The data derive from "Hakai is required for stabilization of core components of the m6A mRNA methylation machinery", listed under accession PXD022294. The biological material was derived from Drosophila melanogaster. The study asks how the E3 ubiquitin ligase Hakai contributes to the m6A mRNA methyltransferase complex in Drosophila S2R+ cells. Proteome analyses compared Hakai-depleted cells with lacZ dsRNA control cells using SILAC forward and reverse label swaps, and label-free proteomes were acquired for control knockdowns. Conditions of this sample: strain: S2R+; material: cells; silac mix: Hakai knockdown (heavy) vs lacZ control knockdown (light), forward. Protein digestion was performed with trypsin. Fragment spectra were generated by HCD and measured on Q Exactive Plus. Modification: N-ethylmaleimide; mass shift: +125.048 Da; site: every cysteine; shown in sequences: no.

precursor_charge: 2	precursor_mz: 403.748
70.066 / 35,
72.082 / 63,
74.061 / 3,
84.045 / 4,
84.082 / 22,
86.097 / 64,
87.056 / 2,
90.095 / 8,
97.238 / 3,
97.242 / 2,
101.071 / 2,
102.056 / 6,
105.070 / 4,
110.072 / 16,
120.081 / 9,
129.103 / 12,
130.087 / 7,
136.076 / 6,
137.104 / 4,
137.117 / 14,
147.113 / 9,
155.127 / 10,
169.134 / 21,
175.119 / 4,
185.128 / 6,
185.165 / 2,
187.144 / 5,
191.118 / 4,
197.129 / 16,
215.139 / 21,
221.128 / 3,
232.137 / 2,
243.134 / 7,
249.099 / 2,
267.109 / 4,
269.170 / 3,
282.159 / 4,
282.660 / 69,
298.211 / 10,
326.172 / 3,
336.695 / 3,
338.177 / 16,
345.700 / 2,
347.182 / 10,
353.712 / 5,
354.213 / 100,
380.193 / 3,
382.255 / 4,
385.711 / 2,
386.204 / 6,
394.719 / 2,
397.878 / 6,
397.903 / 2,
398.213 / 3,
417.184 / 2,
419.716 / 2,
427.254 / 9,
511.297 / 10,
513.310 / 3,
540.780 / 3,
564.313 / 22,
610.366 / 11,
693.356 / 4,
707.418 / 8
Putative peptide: VPVEINK[+8.0142]
Est. probability: 99%
Other contenders: nothing close
Molecular formula: C30[13C]6H63N7[15N]2O11
Intensity explained: 55%
Source protein: Chaperonin containing TCP1 subunit 6 (CCT6, Q9VXQ5)
Location: 139-145
Species: Drosophila melanogaster
Annotation: y1 (155.127), y2 (269.170), y3 (382.255), y4 (511.297), y5 (610.366), y6 (707.418), y6++ (354.213), b2 (197.129), y1-H2O (137.117), y6-NH3++ (345.700), a2 (169.134), internal EI-CO (215.139), internal EI (243.134), internal PVE (326.172), imm(P) (70.066), imm(V) (72.082), imm(E-H2O) (84.045), imm(L/I) (86.097), imm(N) (87.056), imm(E) (102.056)